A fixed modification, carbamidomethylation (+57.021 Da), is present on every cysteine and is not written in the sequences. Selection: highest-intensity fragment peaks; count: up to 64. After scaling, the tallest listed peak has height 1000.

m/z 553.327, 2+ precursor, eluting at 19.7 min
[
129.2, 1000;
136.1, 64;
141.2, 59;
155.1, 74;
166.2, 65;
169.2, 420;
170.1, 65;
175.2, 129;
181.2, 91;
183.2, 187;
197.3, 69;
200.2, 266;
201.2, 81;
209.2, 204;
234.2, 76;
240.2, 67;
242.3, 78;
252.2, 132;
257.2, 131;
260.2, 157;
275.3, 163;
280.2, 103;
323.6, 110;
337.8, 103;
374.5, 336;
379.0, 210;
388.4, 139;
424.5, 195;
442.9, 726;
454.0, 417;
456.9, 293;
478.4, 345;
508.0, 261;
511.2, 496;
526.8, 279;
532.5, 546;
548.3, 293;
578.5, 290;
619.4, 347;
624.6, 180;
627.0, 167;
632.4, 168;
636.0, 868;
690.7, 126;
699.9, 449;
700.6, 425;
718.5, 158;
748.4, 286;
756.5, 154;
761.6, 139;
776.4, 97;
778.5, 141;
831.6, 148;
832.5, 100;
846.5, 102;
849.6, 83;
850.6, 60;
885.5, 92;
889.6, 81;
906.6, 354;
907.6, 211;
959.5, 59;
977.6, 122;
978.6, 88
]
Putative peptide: AQGPQHVIKK
Estimated probability: 0.99
Modified residues: none
Theoretical neutral mass: 1104.6404 Da
Backbone bonds with an ion: 7 of 9
Source protein: Geranylgeranyl reductase (MSMEI_0998, I7G7T9)
Organism: Mycolicibacterium smegmatis
Precursor neutral mass: 1104.639 Da
Residues the ladder does not order: A1-Q2, P4-Q5
Peak identities:
ion	m/z
y1-H2O	129.2
y8²⁺	454.0
y8	906.6
b6	619.4
b2	200.2
y8 M+1	907.6
b2-NH3	183.2
y5	624.6
y2	275.3
b7	718.5
b8	831.6
y3	388.4
b3	257.2
b8 M+1	832.5
y7	849.6
y8-NH3	889.6
b3-NH3	240.2
b9	959.5

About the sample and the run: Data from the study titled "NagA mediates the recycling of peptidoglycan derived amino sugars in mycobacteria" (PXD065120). The sample is from Mycolicibacterium smegmatis. Sample conditions: material: whole cells; medium: Middlebrook 7H9; time: mid-exponential phase (OD600 0.8); genotype: wild type. Peptides were produced with trypsin as the protease. Note that the instrument was Orbitrap Fusion. Fragment m/z values are accurate only to about 0.5.